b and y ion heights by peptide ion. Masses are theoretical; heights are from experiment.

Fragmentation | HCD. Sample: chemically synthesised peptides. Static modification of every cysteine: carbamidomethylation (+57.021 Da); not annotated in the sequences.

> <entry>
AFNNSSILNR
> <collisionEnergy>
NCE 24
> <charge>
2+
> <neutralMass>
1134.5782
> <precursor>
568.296
Mass I annotation
175.119 110 y1
219.113 619 b2
289.162 320 y2
333.156 230 b3
402.222 20 y7^2
402.246 539 y3
447.199 150 b4
459.244 500 y8^2
515.330 300 y4
532.778 260 y9^2
534.231 190 b5
602.362 779 y5
621.263 20 b6
689.394 689 y6
734.347 30 b7
803.437 549 y7
847.431 20 b8
917.480 999 y8

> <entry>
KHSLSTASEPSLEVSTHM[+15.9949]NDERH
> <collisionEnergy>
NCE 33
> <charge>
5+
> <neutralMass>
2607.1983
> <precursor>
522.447
Mass I annotation
156.077 999 y1
156.593 20 y2^2
221.114 80 y3^2
224.102 20 y5^3
233.642 10 b4^2
266.161 150 b2
277.158 20 b5^2
312.178 120 y2
327.682 40 b6^2
353.193 120 b3
363.201 130 b7^2
375.856 30 b11^3
381.493 50 y9^3
406.717 170 b8^2
409.167 90 y6^2
414.516 50 y10^3
441.220 470 y3
466.277 80 b4
471.238 579 b9^2
477.696 320 y7^2
495.225 30 y12^3
519.764 190 b10^2
528.220 230 y8^2
553.309 40 b5
556.247 60 y4
556.586 250 y14^3
563.280 220 b11^2
571.736 649 y9^2
619.822 50 b12^2
621.270 559 y10^2
670.290 110 y5
684.344 60 b13^2
685.791 420 y11^2
725.394 110 b7
742.333 160 y12^2
785.849 120 y13^2
812.426 90 b8
817.326 110 y6
834.376 80 y14^2
941.469 220 b9
954.385 40 y7
1055.432 20 y8

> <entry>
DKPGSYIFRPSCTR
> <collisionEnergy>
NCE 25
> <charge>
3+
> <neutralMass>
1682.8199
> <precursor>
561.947
Mass I annotation
244.129 60 b2
672.330 40 y11^2
720.856 999 y12^2

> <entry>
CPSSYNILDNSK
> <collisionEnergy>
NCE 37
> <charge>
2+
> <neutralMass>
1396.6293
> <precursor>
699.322
Mass I annotation
147.113 689 y1
234.145 609 y2
258.091 360 b2
345.123 480 b3
348.188 839 y3
432.155 160 b4
463.215 999 y4
576.299 929 y5
619.307 160 y11^2
689.383 370 y6
709.261 240 b6
803.426 410 y7
822.345 100 b7
966.489 270 y8
1053.521 330 y9
1140.553 410 y10

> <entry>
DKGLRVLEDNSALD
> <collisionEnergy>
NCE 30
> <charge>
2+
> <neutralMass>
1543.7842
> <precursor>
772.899
Mass I annotation
244.129 40 b2
247.129 420 y2
318.166 40 y3
513.783 30 b9^2
570.336 80 b5
570.804 190 b10^2
614.320 579 b11^2
649.839 999 b12^2
669.404 50 b6
706.381 380 b13^2
715.386 40 y13^2
782.488 150 b7
911.531 150 b8
1026.558 160 b9
1131.564 40 y10
1140.601 110 b10
1227.633 60 b11
1298.670 400 b12
1301.670 90 y12

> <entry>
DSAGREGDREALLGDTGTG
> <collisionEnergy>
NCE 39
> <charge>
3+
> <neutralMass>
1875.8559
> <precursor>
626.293
Mass I annotation
177.087 290 y2
203.066 80 b2
234.108 20 y3
274.103 50 b3
331.125 30 b4
472.713 80 b9^2
487.226 40 b5
537.234 90 b10^2
572.753 210 b11^2
620.289 50 y7
629.295 410 b12^2
673.290 50 b7
685.837 160 b13^2
714.347 529 b14^2
771.861 999 b15^2
788.317 160 b8
822.385 70 b16^2
850.895 160 b17^2

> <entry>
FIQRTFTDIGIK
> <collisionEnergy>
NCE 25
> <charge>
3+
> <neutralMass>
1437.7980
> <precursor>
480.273
Mass I annotation
147.113 40 y1
261.160 80 b2
317.218 30 y3
323.692 10 y6^2
430.302 110 y4
525.801 40 y9^2
545.329 30 y5
589.830 999 y10^2
646.377 350 y6
793.445 20 y7

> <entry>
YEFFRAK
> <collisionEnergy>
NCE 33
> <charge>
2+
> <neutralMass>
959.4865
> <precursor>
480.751
Mass I annotation
147.113 40 y1
218.150 20 y2
293.113 210 b2
334.698 70 y5^2
374.251 50 y3
399.219 20 y6^2
521.319 250 y4
668.388 999 y5
743.351 10 b5
797.430 450 y6

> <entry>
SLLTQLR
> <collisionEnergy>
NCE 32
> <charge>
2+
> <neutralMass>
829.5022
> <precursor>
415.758
Mass I annotation
175.119 190 y1
201.123 190 b2
288.203 40 y2
416.262 999 y3
517.309 310 y4
630.393 529 y5

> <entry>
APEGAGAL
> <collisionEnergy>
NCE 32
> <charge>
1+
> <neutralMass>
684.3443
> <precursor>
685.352
Mass I annotation
132.102 90 y1
169.097 430 b2
203.139 70 y2
260.160 90 y3
298.140 320 b3
355.161 999 b4
388.219 170 y5
426.198 739 b5
483.220 699 b6
517.262 80 y6
554.257 719 b7
614.314 669 y7

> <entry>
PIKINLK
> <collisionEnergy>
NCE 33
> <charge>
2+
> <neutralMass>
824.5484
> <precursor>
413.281
Mass I annotation
147.113 659 y1
211.144 190 b2
244.166 20 y4^2
260.197 220 y2
339.239 50 b3
364.755 50 y6^2
374.240 390 y3
487.324 480 y4
615.419 999 y5
728.503 490 y6

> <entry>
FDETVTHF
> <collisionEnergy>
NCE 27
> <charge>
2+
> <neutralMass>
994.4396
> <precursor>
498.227
Mass I annotation
166.086 70 y1
252.134 10 y4^2
263.103 839 b2
303.145 350 y2
392.145 130 b3
404.193 380 y3
415.688 60 b7^2
424.693 20 y7^2
493.193 50 b4
503.261 270 y4
604.309 509 y5
733.352 969 y6
830.368 150 b7
848.378 999 y7

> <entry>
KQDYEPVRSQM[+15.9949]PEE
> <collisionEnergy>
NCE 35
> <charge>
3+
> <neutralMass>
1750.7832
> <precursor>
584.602
Mass I annotation
148.060 310 y1
257.161 60 b2
277.103 50 y2
332.650 60 b5^2
372.188 120 b3
374.156 400 y3
508.762 40 b8^2
535.251 150 b4
552.278 70 b9^2
616.307 999 b10^2
664.294 220 b5
689.825 749 b11^2
761.346 10 b6
802.872 60 b13^2
860.415 40 b7
892.383 10 y7
1016.516 10 b8
1231.607 20 b10